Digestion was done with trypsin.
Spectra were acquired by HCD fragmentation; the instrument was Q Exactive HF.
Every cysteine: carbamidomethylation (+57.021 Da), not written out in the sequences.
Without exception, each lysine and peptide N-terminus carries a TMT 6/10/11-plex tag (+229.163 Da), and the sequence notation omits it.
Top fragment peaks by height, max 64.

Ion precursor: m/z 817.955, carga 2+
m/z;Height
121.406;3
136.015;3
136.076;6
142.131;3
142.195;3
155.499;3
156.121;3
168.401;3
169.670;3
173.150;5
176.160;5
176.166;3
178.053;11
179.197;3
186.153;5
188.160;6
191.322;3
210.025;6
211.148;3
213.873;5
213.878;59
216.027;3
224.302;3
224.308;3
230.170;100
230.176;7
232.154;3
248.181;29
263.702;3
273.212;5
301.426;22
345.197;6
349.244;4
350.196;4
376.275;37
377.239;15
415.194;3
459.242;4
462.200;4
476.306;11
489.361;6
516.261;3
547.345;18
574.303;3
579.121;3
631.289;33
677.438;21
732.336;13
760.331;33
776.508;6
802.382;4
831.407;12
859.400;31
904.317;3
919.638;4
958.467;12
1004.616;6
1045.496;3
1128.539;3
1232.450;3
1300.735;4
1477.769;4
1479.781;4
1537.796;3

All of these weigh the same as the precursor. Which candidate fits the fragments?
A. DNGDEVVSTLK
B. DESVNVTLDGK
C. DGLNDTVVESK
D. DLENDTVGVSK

Choice A (DNGDEVVSTLK).

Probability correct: 99%
Labelled peaks: y(1) at 376.28; y(2) at 489.36; y(4) at 677.44; y(5) at 776.51; y(7) at 1004.62; b(1) at 345.20; b(2) at 459.24; b(3) at 516.26; b(4) at 631.29; b(5) at 760.33; b(6) at 859.40; b(7) at 958.47; b(8) at 1045.50; b(9)-H2O at 1128.54; a(5) at 732.34; a(6) at 831.41; intact tag at 230.17